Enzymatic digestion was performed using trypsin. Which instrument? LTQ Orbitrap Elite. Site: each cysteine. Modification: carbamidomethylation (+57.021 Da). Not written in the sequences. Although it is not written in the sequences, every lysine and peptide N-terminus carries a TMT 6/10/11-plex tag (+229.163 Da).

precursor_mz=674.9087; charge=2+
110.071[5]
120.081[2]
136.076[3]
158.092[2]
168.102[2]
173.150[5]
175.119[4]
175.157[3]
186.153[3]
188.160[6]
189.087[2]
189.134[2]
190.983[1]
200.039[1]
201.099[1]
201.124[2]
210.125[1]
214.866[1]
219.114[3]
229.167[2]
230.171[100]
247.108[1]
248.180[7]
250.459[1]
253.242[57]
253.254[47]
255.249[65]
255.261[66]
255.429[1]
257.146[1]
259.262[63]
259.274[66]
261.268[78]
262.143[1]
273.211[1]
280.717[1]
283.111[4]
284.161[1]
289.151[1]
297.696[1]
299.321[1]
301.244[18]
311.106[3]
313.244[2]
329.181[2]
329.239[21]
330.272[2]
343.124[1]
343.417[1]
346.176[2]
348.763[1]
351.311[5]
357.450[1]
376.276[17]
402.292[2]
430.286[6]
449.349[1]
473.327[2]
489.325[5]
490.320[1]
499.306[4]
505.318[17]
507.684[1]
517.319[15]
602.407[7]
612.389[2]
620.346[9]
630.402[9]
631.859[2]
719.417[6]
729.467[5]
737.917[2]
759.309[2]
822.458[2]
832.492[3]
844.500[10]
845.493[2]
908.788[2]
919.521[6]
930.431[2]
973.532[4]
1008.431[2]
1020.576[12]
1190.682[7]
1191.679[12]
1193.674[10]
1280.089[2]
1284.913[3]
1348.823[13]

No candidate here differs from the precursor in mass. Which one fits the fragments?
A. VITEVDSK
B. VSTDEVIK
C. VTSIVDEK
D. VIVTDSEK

(C)
The b and y ions that match come to 4 for A, 6 for B, 14 for C and 6 for D.

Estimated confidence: confident
Ions assigned: 230.171 -> tag ion; 329.239 -> b1; 301.244 -> a1; 505.318 -> y2; 376.276 -> y1; 517.319 -> b3; 1020.576 -> y7; 844.500 -> b6; 620.346 -> y3; 630.402 -> b4; 602.407 -> a4; 430.286 -> b2; 719.417 -> y4; 919.521 -> y6; 489.325 -> a3; 729.467 -> b5; 973.532 -> b7; 499.306 -> b3-H2O; 832.492 -> y5; 402.292 -> a2; 612.389 -> b4-H2O